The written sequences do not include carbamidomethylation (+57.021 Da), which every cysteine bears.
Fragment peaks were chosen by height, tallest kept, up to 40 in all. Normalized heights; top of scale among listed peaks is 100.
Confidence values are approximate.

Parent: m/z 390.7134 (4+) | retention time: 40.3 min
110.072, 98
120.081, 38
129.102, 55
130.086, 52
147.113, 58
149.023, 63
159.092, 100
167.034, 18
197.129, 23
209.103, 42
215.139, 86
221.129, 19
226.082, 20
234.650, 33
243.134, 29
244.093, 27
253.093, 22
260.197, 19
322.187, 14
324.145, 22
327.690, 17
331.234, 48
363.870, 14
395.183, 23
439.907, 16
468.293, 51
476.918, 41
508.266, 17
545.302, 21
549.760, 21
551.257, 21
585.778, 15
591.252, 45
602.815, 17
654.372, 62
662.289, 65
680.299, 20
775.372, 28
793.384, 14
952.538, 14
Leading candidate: IELDHNALWHALK (99%)
Molecular formula: C72H110N20O19
Monoisotopic mass: 1558.8256 Da
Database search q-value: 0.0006
Order taken from the database: I1-E2, N6-A7
Fragment matches:
* 110.072 = immonium H
* 129.102 = y1-H2O
* 130.086 = y1-NH3
* 147.113 = y1
* 159.092 = immonium W
* 209.103 = int HA
* 215.139 = a2
* 234.650 = y4(2+)
* 243.134 = b2
* 253.093 = int DH
* 260.197 = y2
* 322.187 = int HAL
* 324.145 = int WH
* 327.690 = y5(2+)
* 331.234 = y3
* 363.870 = y9(3+)
* 395.183 = int WHA
* 439.907 = y11(3+)
* 468.293 = y4
* 508.266 = int ALWH
* 545.302 = y9(2+)
* 602.815 = y10(2+)
* 654.372 = y5
* 775.372 = b7-H2O
* 793.384 = b7
* 952.538 = y8

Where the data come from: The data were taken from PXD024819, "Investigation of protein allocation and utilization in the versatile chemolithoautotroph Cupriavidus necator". The sample originates from Cupriavidus necator H16. Recorded for this sample: strain: H16 (DSM 428); genome: GCA_000009285.2; material: whole cells; setting: chemostat steady state; medium: minimal medium, ammonium limitation (fructose carbon source); dilution rate: 0.20 per hour. Protease used: trypsin. Instrument and fragmentation method: Q Exactive HF, HCD.